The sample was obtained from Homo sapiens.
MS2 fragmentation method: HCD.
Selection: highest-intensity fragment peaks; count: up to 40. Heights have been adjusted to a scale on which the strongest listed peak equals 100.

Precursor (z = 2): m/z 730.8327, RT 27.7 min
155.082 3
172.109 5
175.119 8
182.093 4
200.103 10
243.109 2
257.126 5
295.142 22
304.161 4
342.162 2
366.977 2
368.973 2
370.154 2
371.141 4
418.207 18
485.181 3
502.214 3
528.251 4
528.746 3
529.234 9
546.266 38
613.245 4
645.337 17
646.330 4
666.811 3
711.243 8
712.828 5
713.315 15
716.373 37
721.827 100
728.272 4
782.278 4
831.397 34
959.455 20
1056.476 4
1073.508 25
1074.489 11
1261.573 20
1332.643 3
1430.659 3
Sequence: QAGMNQDAVQNER (0.99)
Molecular formula: C56H93N21O23S
Monoisotopic mass: 1459.6474 Da
Error: +2.4 ppm
Bonds covered: 12 of 12
From protein: Photoreceptor-specific nuclear receptor (NR2E3, Q9Y5X4)
Taxon: Homo sapiens
Measured neutral mass: 1459.651 Da
Ions assigned:
155.082 3 unassigned
172.109 5 a2
175.119 8 y1
182.093 4 b2-H2O
200.103 10 b2
243.109 2 internal-NQ
257.126 5 b3
295.142 22 unassigned
304.161 4 y2
342.162 2 unassigned
366.977 2 unassigned
368.973 2 unassigned
370.154 2 b4-H2O
371.141 4 b4-NH3
418.207 18 y3
485.181 3 b5-NH3
502.214 3 b5
528.251 4 y4-H2O
528.746 3 y9-NH3++
529.234 9 y4-NH3
546.266 38 y4
613.245 4 b6-NH3
645.337 17 y5
646.330 4 unassigned
666.811 3 y12++
711.243 8 unassigned
712.828 5 unassigned
713.315 15 unassigned
716.373 37 y6
721.827 100 precursor-H2O++
728.272 4 b7-NH3
782.278 4 unassigned
831.397 34 y7
959.455 20 y8
1056.476 4 y9-NH3
1073.508 25 y9
1074.489 11 unassigned
1261.573 20 y11
1332.643 3 unassigned
1430.659 3 unassigned